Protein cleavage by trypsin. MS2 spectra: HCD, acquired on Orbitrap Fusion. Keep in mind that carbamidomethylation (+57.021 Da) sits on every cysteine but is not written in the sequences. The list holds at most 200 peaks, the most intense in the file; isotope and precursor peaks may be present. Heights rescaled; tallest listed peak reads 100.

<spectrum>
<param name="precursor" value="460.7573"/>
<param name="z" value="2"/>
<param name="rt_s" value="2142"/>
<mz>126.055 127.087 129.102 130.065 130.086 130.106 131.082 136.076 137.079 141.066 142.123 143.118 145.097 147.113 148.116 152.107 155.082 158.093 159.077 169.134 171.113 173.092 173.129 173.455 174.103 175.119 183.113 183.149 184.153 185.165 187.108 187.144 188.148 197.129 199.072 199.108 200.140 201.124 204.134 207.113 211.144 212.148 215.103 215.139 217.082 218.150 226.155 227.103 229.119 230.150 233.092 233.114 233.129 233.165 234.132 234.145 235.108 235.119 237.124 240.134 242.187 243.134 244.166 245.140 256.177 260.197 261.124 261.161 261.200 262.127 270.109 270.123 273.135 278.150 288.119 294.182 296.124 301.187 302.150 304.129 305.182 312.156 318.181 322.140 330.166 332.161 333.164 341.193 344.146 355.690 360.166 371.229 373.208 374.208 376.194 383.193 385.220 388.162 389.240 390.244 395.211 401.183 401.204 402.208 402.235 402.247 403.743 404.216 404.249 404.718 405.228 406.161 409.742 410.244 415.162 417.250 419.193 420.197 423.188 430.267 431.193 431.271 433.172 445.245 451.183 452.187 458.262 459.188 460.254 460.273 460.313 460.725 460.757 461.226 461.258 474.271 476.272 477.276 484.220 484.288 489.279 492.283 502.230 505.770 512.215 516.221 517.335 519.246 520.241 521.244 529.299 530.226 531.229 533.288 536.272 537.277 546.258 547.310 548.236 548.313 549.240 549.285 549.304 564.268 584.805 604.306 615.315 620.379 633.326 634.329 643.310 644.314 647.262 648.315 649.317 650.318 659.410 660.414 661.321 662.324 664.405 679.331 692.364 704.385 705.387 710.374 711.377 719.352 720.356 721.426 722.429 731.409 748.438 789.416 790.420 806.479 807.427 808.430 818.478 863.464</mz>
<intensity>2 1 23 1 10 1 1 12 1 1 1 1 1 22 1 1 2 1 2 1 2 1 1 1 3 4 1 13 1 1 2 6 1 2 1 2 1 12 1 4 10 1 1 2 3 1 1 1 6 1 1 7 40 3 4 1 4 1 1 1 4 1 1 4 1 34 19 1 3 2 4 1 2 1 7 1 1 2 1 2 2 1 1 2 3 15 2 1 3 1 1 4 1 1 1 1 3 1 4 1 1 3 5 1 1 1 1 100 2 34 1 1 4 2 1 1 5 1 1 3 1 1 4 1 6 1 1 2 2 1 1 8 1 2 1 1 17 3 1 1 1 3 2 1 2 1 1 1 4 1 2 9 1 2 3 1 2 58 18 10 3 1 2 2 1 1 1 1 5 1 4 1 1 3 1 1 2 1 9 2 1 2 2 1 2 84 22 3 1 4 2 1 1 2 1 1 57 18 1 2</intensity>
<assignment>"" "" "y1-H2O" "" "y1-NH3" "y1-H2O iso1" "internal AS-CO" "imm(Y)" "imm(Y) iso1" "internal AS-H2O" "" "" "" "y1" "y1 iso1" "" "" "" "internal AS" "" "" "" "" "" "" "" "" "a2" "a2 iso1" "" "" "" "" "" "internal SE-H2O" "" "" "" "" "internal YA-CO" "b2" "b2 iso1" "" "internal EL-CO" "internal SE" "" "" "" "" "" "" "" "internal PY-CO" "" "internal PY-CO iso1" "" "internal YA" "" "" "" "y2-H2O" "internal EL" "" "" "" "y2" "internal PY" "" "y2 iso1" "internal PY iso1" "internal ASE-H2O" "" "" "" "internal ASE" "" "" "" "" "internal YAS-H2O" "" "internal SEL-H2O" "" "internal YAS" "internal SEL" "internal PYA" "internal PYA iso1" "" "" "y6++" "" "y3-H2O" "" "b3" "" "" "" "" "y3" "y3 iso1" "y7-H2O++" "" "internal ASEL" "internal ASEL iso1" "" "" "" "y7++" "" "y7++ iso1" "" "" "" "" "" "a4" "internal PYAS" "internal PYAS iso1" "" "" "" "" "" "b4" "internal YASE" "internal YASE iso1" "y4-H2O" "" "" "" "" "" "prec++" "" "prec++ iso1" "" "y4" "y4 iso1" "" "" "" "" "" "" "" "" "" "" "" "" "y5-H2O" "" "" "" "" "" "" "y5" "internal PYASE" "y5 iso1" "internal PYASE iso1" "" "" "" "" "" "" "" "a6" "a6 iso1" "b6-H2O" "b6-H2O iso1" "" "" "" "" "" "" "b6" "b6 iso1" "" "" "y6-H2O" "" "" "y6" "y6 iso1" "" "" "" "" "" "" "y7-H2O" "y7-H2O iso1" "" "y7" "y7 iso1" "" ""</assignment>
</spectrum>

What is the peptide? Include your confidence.
- IPYASELK (prob. 0.99)

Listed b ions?
b2, b3, b4 and b6.

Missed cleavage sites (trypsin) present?
The peptide contains none.

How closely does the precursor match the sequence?
-1.6 ppm, based on a calculated m/z of 460.7580.